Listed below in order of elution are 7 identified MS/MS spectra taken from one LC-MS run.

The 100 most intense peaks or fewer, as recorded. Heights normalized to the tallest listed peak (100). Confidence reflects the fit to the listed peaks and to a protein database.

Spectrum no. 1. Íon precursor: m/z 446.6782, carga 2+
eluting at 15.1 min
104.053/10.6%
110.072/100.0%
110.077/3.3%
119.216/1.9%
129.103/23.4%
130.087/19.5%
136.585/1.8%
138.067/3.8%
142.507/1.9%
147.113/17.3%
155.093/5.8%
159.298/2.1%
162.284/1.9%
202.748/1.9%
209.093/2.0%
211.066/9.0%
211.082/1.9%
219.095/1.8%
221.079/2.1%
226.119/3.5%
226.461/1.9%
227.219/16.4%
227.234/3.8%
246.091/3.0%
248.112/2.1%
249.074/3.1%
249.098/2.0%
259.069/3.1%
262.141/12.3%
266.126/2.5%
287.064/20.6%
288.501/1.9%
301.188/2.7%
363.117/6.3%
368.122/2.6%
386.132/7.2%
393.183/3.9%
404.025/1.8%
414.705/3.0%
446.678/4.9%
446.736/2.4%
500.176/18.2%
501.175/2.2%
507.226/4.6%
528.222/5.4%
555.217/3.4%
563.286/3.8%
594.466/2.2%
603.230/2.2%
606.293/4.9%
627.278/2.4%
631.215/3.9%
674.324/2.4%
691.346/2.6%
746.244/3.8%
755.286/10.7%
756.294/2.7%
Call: HC[+45.9877]VNMDK
P(correct): 90%
From protein: Leucine-rich PPR motif-containing protein, mitochondrial (lrpprc, A0A8N1TT16)
Taxon: Danio rerio
Peak labels: 147.113 is y1, 262.141 is y2, 393.183 is y3, 507.226 is y4, 606.293 is y5, 755.286 is y6, 287.064 is b2, 386.132 is b3, 500.176 is b4, 631.215 is b5, 746.244 is b6, 129.103 is y1-H2O, 130.087 is y1-NH3, 368.122 is b3-H2O, 259.069 is a2, 446.678 is precursor 2+, 221.079 is int. C[+45.9877]V-CO, 246.091 is int. NM, 249.074 is int. C[+45.9877]V, 363.117 is int. C[+45.9877]VN, 104.053 is imm M, 110.072 is imm H, 501.175 is b4 iso1, 756.294 is y6 iso1

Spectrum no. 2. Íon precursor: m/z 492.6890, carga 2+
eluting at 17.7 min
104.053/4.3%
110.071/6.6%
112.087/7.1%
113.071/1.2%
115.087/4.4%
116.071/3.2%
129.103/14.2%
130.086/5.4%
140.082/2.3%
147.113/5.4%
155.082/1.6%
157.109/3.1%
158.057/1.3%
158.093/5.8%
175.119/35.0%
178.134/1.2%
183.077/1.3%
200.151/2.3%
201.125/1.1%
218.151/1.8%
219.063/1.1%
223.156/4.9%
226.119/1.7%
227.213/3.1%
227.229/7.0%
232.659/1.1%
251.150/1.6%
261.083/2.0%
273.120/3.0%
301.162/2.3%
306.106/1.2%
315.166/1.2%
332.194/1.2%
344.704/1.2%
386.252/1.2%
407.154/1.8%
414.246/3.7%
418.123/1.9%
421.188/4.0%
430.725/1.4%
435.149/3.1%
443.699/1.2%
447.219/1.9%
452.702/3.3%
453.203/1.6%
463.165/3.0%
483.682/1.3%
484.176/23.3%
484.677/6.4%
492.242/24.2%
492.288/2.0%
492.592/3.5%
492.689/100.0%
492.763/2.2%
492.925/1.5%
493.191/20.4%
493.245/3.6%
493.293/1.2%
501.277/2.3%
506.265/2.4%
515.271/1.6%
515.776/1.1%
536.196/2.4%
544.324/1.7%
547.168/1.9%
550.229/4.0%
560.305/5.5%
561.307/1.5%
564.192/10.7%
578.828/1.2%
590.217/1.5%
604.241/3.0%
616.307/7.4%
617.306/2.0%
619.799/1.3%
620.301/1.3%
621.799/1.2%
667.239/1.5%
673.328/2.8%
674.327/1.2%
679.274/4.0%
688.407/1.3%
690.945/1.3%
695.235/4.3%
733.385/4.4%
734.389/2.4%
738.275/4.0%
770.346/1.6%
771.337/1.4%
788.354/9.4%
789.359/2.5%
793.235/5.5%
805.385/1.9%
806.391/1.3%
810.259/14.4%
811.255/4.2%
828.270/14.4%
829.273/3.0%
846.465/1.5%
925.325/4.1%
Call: RC[+45.9877]EEMDR
P(correct): 90%
Peak labels: 175.119 is y1, 421.188 is y3, 550.229 is y4, 679.274 is y5, 828.270 is y6, 306.106 is b2, 435.149 is b3, 564.192 is b4, 695.235 is b5, 810.259 is b6, 157.109 is y1-H2O, 158.093 is y1-NH3, 273.120 is y2-NH3, 418.123 is b3-NH3, 547.168 is b4-NH3, 793.235 is b6-NH3, 407.154 is a3, 536.196 is a4, 667.239 is a5, 483.682 is precursor-H2O 2+, 484.176 is precursor-NH3 2+, 492.689 is precursor 2+, 104.053 is imm M, 112.087 is imm R-NH3, 484.677 is precursor-NH3 2+ iso1, 493.191 is precursor 2+ iso1, 811.255 is b6 iso1, 829.273 is y6 iso1
Probably co-isolated: RGSLSDGDKLDNAK (3+, m/z 492.59): 147.113 is y1, 218.151 is y2, 301.162 is b3, 332.194 is y3, 414.246 is b4, 447.219 is y4, 501.277 is b5, 560.305 is y5, 616.307 is b6, 673.328 is b7, 788.354 is b8

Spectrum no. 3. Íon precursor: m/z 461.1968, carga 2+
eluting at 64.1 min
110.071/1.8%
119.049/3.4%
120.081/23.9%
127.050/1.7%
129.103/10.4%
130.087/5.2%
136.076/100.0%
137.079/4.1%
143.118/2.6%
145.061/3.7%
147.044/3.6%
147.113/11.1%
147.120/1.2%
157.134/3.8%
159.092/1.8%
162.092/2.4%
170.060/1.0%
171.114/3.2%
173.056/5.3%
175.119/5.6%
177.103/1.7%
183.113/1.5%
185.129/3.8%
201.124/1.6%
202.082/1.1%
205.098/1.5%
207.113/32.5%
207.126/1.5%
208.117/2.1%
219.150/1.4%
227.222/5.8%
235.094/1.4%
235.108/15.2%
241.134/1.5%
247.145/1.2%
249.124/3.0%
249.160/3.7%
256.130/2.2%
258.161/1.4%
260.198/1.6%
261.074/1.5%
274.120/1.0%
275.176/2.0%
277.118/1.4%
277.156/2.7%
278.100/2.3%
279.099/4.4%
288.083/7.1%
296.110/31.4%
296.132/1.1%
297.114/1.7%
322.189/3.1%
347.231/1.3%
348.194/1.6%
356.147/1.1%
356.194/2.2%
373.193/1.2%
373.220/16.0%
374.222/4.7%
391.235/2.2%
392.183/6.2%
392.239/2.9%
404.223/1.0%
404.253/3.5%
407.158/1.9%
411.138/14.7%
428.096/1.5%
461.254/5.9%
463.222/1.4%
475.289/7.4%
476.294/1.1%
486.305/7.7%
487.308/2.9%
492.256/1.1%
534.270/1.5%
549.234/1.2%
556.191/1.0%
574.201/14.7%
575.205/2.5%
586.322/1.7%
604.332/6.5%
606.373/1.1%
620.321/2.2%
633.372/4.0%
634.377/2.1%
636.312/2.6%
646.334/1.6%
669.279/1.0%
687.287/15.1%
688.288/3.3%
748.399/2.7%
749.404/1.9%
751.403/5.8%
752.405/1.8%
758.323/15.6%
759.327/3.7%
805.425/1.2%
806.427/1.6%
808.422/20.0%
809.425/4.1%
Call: YALYDC[+45.9877]K
P(correct): 90%
From protein: Cfl1 protein (cfl1l, Q7ZWD8)
Taxon: Danio rerio
Peak labels: 147.113 is y1, 296.110 is y2, 411.138 is y3, 574.201 is y4, 687.287 is y5, 758.323 is y6, 235.108 is b2, 348.194 is b3, 129.103 is y1-H2O, 130.087 is y1-NH3, 278.100 is y2-H2O, 556.191 is y4-H2O, 669.279 is y5-H2O, 207.113 is a2, 157.134 is int. AL-CO, 185.129 is int. AL, 249.160 is int. LY-CO, 277.156 is int. LY, 279.099 is int. YD, 392.183 is int. LYD, 428.096 is int. YDC[+45.9877], 463.222 is int. ALYD, 136.076 is imm Y, 137.079 is imm Y iso1, 208.117 is a2 iso1, 297.114 is y2 iso1, 575.205 is y4 iso1, 688.288 is y5 iso1, 759.327 is y6 iso1

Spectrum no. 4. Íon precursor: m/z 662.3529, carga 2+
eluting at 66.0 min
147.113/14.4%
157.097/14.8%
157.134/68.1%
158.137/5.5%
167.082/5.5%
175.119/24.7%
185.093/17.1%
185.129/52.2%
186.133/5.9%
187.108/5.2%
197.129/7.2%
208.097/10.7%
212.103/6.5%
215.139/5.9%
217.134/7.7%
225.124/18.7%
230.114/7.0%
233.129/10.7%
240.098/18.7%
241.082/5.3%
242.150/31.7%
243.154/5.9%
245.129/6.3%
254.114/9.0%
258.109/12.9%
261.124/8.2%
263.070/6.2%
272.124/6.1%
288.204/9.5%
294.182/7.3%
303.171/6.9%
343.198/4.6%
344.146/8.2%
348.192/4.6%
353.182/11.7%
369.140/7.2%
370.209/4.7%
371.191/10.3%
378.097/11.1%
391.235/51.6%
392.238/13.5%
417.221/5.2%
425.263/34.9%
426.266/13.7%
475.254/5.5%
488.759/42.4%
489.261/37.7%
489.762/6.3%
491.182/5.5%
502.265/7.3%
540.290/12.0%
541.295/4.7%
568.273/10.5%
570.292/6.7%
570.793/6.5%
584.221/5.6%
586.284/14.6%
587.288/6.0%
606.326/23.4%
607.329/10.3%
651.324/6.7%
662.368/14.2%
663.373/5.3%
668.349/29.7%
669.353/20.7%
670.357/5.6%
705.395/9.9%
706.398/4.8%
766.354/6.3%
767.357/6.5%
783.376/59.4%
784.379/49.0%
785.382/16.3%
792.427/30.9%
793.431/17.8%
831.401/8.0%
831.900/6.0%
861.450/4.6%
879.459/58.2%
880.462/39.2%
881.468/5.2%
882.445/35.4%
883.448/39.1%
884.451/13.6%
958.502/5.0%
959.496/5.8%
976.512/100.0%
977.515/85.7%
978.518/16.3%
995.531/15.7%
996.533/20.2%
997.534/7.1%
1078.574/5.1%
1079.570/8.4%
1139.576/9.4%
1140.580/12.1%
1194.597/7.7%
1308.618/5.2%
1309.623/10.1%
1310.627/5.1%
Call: ALYPSSVSQPFK
P(correct): 99%
From protein: Unconventional myosin-Ib (myo1b, A0A8M1RIU5)
Taxon: Danio rerio
Residues the ladder does not order: A1-L2, S8-Q9
Peak labels: 147.113 is y1, 294.182 is y2, 391.235 is y3, 606.326 is y5, 705.395 is y6, 792.427 is y7, 879.459 is y8, 976.512 is y9, 488.759 is y9 2+, 1139.576 is y10, 570.292 is y10 2+, 185.129 is b2, 348.192 is b3, 502.265 is y4-NH3, 861.450 is y8-H2O, 958.502 is y9-H2O, 157.134 is a2, 254.114 is int. PSS-H2O, 272.124 is int. PSS, 371.191 is int. PSSV, 586.284 is int. PSSVSQ, 158.137 is a2 iso1, 186.133 is b2 iso1, 392.238 is y3 iso1, 489.261 is y9 2+ iso1, 489.762 is y9 2+ iso2, 570.793 is y10 2+ iso1, 587.288 is int. PSSVSQ iso1, 607.329 is y5 iso1, 706.398 is y6 iso1, 793.431 is y7 iso1, 880.462 is y8 iso1, 881.468 is y8 iso2, 977.515 is y9 iso1, 978.518 is y9 iso2, 1140.580 is y10 iso1
Probably co-isolated: LQQELDDM(ox)LVDQDHLR (3+, m/z 661.99): 175.119 is y1, 242.150 is b2, 288.204 is y2, 370.209 is b3, 425.263 is y3, 540.290 is y4, 668.349 is y5, 783.376 is y6, 882.445 is y7, 995.531 is y8

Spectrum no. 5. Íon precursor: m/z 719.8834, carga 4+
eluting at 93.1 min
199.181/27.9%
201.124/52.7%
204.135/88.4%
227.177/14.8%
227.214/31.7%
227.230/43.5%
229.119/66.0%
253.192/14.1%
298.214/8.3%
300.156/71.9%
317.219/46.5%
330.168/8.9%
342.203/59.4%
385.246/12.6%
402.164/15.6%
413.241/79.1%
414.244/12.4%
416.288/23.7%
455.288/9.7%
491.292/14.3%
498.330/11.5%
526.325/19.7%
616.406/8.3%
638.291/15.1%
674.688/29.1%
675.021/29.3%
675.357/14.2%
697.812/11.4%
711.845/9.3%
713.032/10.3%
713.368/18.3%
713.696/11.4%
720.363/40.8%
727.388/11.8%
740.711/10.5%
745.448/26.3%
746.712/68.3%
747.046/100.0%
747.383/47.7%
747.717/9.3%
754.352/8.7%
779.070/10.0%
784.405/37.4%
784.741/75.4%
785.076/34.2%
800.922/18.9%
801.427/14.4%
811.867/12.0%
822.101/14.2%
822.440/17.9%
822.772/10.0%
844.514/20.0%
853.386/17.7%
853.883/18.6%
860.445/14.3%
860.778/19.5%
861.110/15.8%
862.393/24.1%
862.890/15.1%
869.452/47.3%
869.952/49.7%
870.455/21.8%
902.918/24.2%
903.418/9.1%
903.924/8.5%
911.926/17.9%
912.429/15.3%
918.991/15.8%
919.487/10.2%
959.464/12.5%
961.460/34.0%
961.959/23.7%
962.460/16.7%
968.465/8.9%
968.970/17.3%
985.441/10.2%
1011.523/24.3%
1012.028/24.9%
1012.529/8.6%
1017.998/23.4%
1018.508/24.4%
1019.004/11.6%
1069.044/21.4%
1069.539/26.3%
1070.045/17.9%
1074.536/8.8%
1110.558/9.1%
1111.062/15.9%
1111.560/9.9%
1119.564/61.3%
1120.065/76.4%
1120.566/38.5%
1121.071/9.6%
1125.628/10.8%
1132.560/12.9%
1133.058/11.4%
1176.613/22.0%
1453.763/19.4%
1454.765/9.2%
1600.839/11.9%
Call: IALDLITDGQVHFAEQGSHVETVVIGK
P(correct): 99%
From protein: Inactive all-trans-retinol 13,14-reductase (retsatl, B0S6C5)
Taxon: Danio rerio
Residues the ladder does not order: I1-L3, G9-Q10, A14-Q16, G17-S18, T22-V23, G26-K27
Peak labels: 204.135 is y2, 317.219 is y3, 416.288 is y4, 616.406 is y6, 745.448 is y7, 844.514 is y8, 491.292 is y9 2+, 1125.628 is y11, 1453.763 is y14, 727.388 is y14 2+, 1600.839 is y15, 800.922 is y15 2+, 869.452 is y16 2+, 918.991 is y17 2+, 1011.523 is y19 2+, 674.688 is y19 3+, 1069.044 is y20 2+, 713.032 is y20 3+, 1119.564 is y21 2+, 746.712 is y21 3+, 784.405 is y22 3+, 822.101 is y23 3+, 860.445 is y24 3+, 298.214 is b3, 413.241 is b4, 526.325 is b5, 498.330 is y5-NH3, 1110.558 is y21-H2O 2+, 1111.062 is y21-NH3 2+, 385.246 is a4, 199.181 is int. LI-CO, 201.124 is int. TV, 227.177 is int. LI, 229.119 is int. LD, 300.156 is int. ALD, 330.168 is int. ITD, 342.203 is int. LDL, 402.164 is int. TDGQ, 455.288 is int. LDLI, 414.244 is b4 iso1, 675.021 is y19 3+ iso1, 675.357 is y19 3+ iso2, 713.368 is y20 3+ iso1, 713.696 is y20 3+ iso2, 747.046 is y21 3+ iso1, 747.383 is y21 3+ iso2, 747.717 is y21 3+ iso3, 784.741 is y22 3+ iso1, 785.076 is y22 3+ iso2, 801.427 is y15 2+ iso1, 822.440 is y23 3+ iso1, 822.772 is y23 3+ iso2, 860.778 is y24 3+ iso1, 861.110 is y24 3+ iso2, 869.952 is y16 2+ iso1, 870.455 is y16 2+ iso2, 919.487 is y17 2+ iso1, 1012.028 is y19 2+ iso1, 1012.529 is y19 2+ iso2, 1069.539 is y20 2+ iso1, 1070.045 is y20 2+ iso2, 1111.560 is y21-NH3 2+ iso1, 1120.065 is y21 2+ iso1, 1120.566 is y21 2+ iso2, 1121.071 is y21 2+ iso3, 1454.765 is y14 iso1

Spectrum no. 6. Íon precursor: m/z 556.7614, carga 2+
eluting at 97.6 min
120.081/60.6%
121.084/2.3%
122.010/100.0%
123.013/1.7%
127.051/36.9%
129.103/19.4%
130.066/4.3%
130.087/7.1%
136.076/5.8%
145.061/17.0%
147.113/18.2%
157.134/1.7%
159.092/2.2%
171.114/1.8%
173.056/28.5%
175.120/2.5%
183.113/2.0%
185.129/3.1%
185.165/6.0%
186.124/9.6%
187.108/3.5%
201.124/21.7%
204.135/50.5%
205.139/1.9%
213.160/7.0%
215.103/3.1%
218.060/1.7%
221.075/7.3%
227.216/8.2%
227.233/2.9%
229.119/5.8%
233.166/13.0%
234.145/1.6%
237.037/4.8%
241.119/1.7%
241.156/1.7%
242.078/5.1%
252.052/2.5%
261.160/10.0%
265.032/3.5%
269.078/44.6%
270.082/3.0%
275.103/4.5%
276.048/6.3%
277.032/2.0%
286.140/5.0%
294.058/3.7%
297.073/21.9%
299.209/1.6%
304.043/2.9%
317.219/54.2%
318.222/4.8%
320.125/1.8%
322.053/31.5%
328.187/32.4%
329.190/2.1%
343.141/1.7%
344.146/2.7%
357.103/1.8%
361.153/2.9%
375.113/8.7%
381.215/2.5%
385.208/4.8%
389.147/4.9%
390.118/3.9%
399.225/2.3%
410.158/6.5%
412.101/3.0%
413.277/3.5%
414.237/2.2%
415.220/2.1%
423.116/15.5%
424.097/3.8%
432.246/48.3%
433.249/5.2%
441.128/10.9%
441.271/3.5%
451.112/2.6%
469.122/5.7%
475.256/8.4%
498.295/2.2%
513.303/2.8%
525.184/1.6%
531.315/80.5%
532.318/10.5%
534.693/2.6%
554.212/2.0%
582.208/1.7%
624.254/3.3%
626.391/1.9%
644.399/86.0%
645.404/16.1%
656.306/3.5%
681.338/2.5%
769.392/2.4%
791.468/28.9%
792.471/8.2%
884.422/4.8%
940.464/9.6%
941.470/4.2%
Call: GDC[+45.9877]FIVDLGK
P(correct): 90%
From protein: Macrophage-capping protein (scinlb, A5PMZ3)
Taxon: Danio rerio
Peak labels: 147.113 is y1, 204.135 is y2, 317.219 is y3, 432.246 is y4, 531.315 is y5, 644.399 is y6, 791.468 is y7, 940.464 is y8, 173.056 is b2, 322.053 is b3, 469.122 is b4, 582.208 is b5, 129.103 is y1-H2O, 130.087 is y1-NH3, 186.124 is y2-H2O, 187.108 is y2-NH3, 299.209 is y3-H2O, 414.237 is y4-H2O, 415.220 is y4-NH3, 513.303 is y5-H2O, 626.391 is y6-H2O, 304.043 is b3-H2O, 451.112 is b4-H2O, 145.061 is a2, 294.058 is a3, 441.128 is a4, 554.212 is a5, 171.114 is int. LG, 185.165 is int. IV-CO, 201.124 is int. DL-CO, 213.160 is int. IV, 215.103 is int. VD, 229.119 is int. DL, 233.166 is int. FI-CO, 237.037 is int. DC[+45.9877]-CO, 261.160 is int. FI, 265.032 is int. DC[+45.9877], 269.078 is int. C[+45.9877]F-CO, 286.140 is int. DLG, 297.073 is int. C[+45.9877]F, 328.187 is int. IVD, 385.208 is int. VDLG, 410.158 is int. C[+45.9877]FI, 412.101 is int. DC[+45.9877]F, 441.271 is int. IVDL, 475.256 is int. FIVD, 525.184 is int. DC[+45.9877]FI, 120.081 is imm F, 121.084 is imm F iso1, 205.139 is y2 iso1, 270.082 is int. C[+45.9877]F-CO iso1, 318.222 is y3 iso1, 329.190 is int. IVD iso1, 433.249 is y4 iso1, 532.318 is y5 iso1, 645.404 is y6 iso1, 792.471 is y7 iso1, 941.470 is y8 iso1

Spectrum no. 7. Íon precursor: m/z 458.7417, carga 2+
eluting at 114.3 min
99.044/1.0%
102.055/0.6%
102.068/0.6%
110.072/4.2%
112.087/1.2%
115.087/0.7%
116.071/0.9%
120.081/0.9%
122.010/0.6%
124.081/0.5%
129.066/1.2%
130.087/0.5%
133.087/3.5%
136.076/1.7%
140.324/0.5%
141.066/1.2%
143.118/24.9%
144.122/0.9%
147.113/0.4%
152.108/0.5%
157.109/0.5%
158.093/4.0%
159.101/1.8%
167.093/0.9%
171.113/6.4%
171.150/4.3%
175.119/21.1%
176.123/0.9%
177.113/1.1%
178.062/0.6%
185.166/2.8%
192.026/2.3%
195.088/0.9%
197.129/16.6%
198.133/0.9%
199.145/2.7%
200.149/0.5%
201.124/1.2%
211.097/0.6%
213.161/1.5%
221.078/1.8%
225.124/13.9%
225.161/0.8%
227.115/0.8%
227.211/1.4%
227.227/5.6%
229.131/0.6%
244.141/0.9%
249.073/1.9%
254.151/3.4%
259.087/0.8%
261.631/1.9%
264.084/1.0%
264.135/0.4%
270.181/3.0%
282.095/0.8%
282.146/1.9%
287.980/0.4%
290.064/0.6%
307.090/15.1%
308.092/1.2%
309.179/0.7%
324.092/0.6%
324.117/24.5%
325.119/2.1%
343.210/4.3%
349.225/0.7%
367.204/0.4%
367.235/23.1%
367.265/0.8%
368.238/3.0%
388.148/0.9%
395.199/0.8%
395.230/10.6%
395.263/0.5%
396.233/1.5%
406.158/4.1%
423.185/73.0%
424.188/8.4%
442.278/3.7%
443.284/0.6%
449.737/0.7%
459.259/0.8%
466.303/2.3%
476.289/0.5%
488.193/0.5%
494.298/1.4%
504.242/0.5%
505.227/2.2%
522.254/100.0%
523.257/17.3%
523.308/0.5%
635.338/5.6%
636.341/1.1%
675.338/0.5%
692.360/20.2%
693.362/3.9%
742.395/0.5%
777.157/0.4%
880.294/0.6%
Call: [-17.0265]-QLGLVVC[+45.9877]R
P(correct): 90%
From protein: LSM7 homolog, U6 small nuclear RNA and mRNA degradation-associated (lsm7, Q7SXE2)
Taxon: Danio rerio
Peak labels: 175.119 is y1, 324.117 is y2, 423.185 is y3, 522.254 is y4, 261.631 is y4 2+, 635.338 is y5, 692.360 is y6, 225.124 is b2, 282.146 is b3, 395.230 is b4, 494.298 is b5, 157.109 is y1-H2O, 158.093 is y1-NH3, 307.090 is y2-NH3, 406.158 is y3-NH3, 504.242 is y4-H2O, 505.227 is y4-NH3, 675.338 is y6-NH3, 264.135 is b3-H2O, 476.289 is b5-H2O, 197.129 is a2, 254.151 is a3, 367.235 is a4, 466.303 is a5, 449.737 is precursor-H2O 2+, 143.118 is int. LG-CO, 171.113 is int. LG, 171.150 is int. VV-CO, 185.166 is int. LV-CO, 199.145 is int. VV, 213.161 is int. LV, 221.078 is int. VC[+45.9877]-CO, 249.073 is int. VC[+45.9877], 270.181 is int. GLV, 112.087 is imm R-NH3, 144.122 is int. LG-CO iso1, 176.123 is y1 iso1, 198.133 is a2 iso1, 200.149 is int. VV iso1, 308.092 is y2-NH3 iso1, 325.119 is y2 iso1, 368.238 is a4 iso1, 396.233 is b4 iso1, 424.188 is y3 iso1, 523.257 is y4 iso1, 636.341 is y5 iso1, 693.362 is y6 iso1

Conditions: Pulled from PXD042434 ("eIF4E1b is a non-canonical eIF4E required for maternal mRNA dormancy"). In terms of species, the sample is from Danio rerio. Anti-GFP agarose immunoprecipitation from oocyte or embryo lysates, on-bead tryptic digestion; nanoLC (PepMap C18, 120 min gradient) on Orbitrap Exploris 480 or Orbitrap Eclipse with FAIMS, data-dependent acquisition. The digestion used trypsin. The experiment used HCD for fragmentation.